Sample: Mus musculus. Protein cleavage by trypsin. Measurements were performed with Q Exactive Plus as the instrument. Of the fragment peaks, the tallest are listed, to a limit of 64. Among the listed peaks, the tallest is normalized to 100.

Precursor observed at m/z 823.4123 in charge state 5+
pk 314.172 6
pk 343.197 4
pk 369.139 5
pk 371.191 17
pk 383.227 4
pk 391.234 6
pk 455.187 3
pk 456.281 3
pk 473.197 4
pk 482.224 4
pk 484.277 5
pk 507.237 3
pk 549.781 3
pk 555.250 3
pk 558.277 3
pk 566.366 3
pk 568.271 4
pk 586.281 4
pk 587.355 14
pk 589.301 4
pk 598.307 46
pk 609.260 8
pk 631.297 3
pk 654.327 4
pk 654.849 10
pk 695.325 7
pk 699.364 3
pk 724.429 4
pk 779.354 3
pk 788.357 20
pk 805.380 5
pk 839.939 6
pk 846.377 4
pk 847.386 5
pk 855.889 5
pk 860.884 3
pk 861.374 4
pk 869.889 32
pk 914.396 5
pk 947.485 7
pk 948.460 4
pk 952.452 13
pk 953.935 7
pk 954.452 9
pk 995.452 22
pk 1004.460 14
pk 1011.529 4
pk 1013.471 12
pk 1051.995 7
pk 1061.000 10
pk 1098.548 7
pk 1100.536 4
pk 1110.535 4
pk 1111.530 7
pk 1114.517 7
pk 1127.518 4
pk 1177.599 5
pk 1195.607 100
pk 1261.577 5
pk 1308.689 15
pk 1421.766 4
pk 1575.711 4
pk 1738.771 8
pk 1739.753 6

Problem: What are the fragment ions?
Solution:
  391.234 y3
  587.355 y5
  1011.529 y9
  1098.548 y10
  549.781 y10++
  1195.607 y11
  598.307 y11++
  1308.689 y12
  654.849 y12++
  1421.766 y13
  839.939 y16++
  947.485 y18++
  555.250 b5
  914.396 b8
  1013.471 b9
  507.237 b9++
  1114.517 b10
  1261.577 b11
  631.297 b11++
  695.325 b12++
  1575.711 b14
  788.357 b14++
  1738.771 b15
  869.889 b15++
  953.935 b17++
  1004.460 b18++
  1061.000 b19++
  1110.535 b20++
  1177.599 y11-H2O
  589.301 y11-H2O++
  995.452 b9-H2O
  779.354 b14-H2O++
  860.884 b15-H2O++
  861.374 b15-NH3++
  1051.995 b19-H2O++
  314.172 internal AEI
  371.191 internal GAEI
  383.227 internal PATL
  609.260 internal PSGTEH

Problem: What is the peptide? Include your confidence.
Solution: SSDHKVMEVTFQGEYPATLVSQGAEIIPSGTEHPVFPK (near certain)

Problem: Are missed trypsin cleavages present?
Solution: 1 left uncut: after K5.

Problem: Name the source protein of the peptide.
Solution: FMR1-interacting protein NUFIP2 (Nufip2, Q5F2E7), residues 524 to 561.